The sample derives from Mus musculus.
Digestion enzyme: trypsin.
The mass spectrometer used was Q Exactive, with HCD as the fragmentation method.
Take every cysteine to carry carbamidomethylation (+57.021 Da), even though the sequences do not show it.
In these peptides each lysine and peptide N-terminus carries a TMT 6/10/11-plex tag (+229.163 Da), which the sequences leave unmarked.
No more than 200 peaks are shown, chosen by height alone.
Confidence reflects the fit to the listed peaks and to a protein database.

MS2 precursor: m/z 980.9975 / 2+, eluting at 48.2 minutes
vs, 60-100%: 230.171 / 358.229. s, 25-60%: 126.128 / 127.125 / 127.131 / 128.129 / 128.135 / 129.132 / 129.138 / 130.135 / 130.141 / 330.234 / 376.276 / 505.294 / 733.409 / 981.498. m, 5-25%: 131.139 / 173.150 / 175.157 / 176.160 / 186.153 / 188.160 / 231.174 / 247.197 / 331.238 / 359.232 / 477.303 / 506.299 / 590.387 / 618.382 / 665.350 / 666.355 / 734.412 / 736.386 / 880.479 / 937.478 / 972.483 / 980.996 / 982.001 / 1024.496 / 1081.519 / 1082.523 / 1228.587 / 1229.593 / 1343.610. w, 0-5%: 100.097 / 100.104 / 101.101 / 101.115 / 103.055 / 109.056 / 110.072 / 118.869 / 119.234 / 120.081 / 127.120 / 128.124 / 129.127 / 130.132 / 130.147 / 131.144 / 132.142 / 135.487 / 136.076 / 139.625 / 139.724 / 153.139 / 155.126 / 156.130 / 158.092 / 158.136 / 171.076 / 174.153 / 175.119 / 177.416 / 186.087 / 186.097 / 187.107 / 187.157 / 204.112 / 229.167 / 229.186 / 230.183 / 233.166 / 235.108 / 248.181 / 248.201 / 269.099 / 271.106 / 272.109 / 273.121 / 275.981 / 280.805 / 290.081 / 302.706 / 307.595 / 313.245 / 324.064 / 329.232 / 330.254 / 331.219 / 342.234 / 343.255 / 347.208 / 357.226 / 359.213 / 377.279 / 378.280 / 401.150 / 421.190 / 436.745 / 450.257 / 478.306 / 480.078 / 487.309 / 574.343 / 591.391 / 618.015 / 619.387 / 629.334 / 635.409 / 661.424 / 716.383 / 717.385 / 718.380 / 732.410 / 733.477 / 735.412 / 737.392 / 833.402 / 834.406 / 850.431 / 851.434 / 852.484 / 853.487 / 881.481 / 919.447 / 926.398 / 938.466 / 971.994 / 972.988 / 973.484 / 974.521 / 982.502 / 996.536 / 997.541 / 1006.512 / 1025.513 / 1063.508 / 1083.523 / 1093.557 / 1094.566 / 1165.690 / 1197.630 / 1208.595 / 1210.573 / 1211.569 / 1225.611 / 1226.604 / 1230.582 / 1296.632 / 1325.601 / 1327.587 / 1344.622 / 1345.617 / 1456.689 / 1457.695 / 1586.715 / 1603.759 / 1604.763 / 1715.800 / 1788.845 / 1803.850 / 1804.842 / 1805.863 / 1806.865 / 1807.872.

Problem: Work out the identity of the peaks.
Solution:
376.276 → y1
665.350 → y3
736.386 → y4
850.431 → y5
1024.496 → y7
1081.519 → y8
1228.587 → y9
1343.610 → y10
1603.759 → y12
358.229 → b1
505.294 → b2
618.382 → b3
733.409 → b4
880.479 → b5
1225.611 → b9
1296.632 → b10
1456.689 → b11
487.309 → y2-H2O
718.380 → y4-H2O
833.402 → y5-NH3
919.447 → y6-H2O
1063.508 → y8-H2O
1210.573 → y9-H2O
1211.569 → y9-NH3
1325.601 → y10-H2O
716.383 → b4-NH3
1006.512 → b7-H2O
1093.557 → b8-H2O
1208.595 → b9-NH3
330.234 → a1
477.303 → a2
590.387 → a3
852.484 → a5
971.994 → precursor-H2O(2+)
972.483 → precursor-NH3(2+)
980.996 → precursor(2+)
158.092 → int NA-CO
186.087 → int NA
273.121 → int SNA
290.081 → int CE
120.081 → F immonium
230.171 → whole tag
126.128 → reporter
127.120 → reporter
127.125 → reporter
127.131 → reporter
128.124 → reporter
128.129 → reporter
128.135 → reporter
129.127 → reporter
129.132 → reporter
129.138 → reporter
130.132 → reporter
130.135 → reporter
130.141 → reporter
130.147 → reporter
131.139 → reporter
131.144 → reporter
132.142 → reporter M+1
231.174 → whole tag M+1
331.238 → a1 M+1
359.232 → b1 M+1
377.279 → y1 M+1
378.280 → y1 M+2
478.306 → a2 M+1
506.299 → b2 M+1
591.391 → a3 M+1
619.387 → b3 M+1
666.355 → y3 M+1
717.385 → b4-NH3 M+1
734.412 → b4 M+1
735.412 → b4 M+2
737.392 → y4 M+1
834.406 → y5-NH3 M+1
851.434 → y5 M+1
853.487 → a5 M+1
881.481 → b5 M+1
972.988 → precursor-NH3(2+) M+1
973.484 → precursor-NH3(2+) M+2
981.498 → precursor(2+) M+1
982.001 → precursor(2+) M+2
982.502 → precursor(2+) M+3
1082.523 → y8 M+1
1083.523 → y8 M+2
1094.566 → b8-H2O M+1
1226.604 → b9 M+1
1229.593 → y9 M+1
1344.622 → y10 M+1
1345.617 → y10 M+2
1457.695 → b11 M+1
1604.763 → y12 M+1

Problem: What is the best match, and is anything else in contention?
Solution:
#1 QFLDFGSSNACEK, probability 0.99